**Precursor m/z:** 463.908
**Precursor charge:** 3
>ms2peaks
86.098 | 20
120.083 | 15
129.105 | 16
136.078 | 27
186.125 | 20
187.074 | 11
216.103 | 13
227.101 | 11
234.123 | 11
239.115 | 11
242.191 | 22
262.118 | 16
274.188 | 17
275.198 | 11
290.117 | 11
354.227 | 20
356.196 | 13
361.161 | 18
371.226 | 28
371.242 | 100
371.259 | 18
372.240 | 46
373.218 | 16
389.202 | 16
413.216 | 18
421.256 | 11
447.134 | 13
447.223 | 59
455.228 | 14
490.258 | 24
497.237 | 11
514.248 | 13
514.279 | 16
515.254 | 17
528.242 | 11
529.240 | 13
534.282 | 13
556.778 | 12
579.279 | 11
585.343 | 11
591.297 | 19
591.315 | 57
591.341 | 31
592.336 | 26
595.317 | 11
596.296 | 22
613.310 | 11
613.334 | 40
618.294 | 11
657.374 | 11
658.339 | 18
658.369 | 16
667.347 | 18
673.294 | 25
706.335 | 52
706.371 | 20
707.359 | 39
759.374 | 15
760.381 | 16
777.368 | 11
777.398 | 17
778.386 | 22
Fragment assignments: y3 = 371.242, b6 = 613.334, imm(Y) = 136.078, imm(L/I) = 86.098, y3(2+) = 186.125, b7-NH3 = 667.347, y2 = 274.188, y7 = 777.398, y7(2+) = 389.202, y7-H2O = 759.374, b3 = 356.196, a6 = 585.343, b5-NH3 = 497.237, b6-H2O = 595.317
Rank 1: LQNTGVADGYPVR
How sure: 0.90
Modifications: none | Formula: C60H96N18O20 | Calculated monoisotopic mass: 1388.7048 Da | Bond coverage: 4 of 12 | Precursor neutral mass: 1388.702 Da | Residues the ladder does not order: L1-N3, T4-V6, A7-Y10, V12-R13

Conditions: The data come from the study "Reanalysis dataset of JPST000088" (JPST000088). Sample: Homo sapiens. Proteins were subjected to digestion with trypsin. The mass spectrometer was TripleTOF 5600.